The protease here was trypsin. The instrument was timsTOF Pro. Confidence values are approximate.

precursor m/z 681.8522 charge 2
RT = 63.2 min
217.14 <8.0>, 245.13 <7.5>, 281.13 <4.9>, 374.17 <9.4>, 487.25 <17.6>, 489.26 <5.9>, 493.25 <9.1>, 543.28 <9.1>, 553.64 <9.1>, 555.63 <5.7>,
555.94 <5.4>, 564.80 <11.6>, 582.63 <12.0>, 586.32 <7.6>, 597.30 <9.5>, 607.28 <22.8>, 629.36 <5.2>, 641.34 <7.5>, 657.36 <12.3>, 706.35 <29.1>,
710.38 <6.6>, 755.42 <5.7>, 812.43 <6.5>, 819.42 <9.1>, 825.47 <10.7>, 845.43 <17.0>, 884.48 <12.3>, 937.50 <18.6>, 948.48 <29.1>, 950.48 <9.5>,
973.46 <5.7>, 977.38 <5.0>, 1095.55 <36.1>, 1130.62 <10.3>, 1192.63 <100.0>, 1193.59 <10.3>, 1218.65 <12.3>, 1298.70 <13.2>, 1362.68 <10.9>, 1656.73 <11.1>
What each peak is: 493.25: y4; 607.28: y5; 706.35: y6; 819.42: y7; 948.48: y8; 1095.55: y9; 1192.63: y10; 657.36: b6; 884.48: y8-CH4SO; 629.36: a6; 245.13: internal-PF; 374.17: internal-PFE; 487.25: internal-LPFE; 586.32: internal-PFELV
Peptide call: GLPFELVNQAM(+15.99)K, firm, 99%
PTMs: oxidation on M11
Chemical formula: C61H99N15O18S
Matched intensity: 56%
Bonds covered: 7 of 11
Stretches of unproven order: G1-L2, Q9-K12